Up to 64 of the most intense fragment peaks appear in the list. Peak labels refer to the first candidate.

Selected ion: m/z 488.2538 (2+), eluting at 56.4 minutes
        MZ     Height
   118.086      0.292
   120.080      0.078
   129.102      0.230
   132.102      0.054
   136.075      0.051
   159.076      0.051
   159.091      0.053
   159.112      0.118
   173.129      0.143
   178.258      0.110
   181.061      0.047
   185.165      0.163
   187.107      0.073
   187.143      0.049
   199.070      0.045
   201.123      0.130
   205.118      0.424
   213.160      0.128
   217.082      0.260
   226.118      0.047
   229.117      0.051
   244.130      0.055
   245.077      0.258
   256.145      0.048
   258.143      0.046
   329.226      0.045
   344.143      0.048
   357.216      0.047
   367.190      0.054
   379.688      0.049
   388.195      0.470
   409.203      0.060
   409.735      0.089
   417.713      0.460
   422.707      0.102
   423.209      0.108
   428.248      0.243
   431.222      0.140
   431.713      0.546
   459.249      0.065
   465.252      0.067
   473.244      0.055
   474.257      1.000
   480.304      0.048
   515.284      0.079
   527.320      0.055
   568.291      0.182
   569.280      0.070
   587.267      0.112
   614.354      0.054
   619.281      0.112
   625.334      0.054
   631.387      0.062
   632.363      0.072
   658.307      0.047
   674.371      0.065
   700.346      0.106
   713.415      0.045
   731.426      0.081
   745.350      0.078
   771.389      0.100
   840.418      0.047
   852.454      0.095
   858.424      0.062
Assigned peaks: 118.086 y(1); 205.118 y(2); 632.363 y(6); 731.426 y(7); 245.077 b(2); 344.143 b(3); 587.267 b(5); 700.346 b(6); 771.389 b(7); 858.424 b(8); 187.107 y(2)-H2O; 258.143 y(3)-H2O; 614.354 y(6)-H2O; 713.415 y(7)-H2O; 357.216 y(7)-H2O 2+; 840.418 b(8)-H2O; 217.082 a(2); 428.248 int KDLA
Assignment: DEVKDLASV
Probability correct: 99%
Not ruled out: none
Modifications: none | Molecular formula: C41H70N10O17 | Calculated mass: 974.4920 Da | Error: +1.0 ppm | Protein match: Probable ATP-dependent RNA helicase DDX27 (DDX27, Q96GQ7) | Neutral mass: 974.493 Da | Residues whose order the peaks leave open: D1-E2, K4-D5

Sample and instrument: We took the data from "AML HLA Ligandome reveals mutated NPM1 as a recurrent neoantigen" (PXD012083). The sample is from Homo sapiens. Proteolytic digestion was not part of the sample preparation. Fragmentation mode: HCD.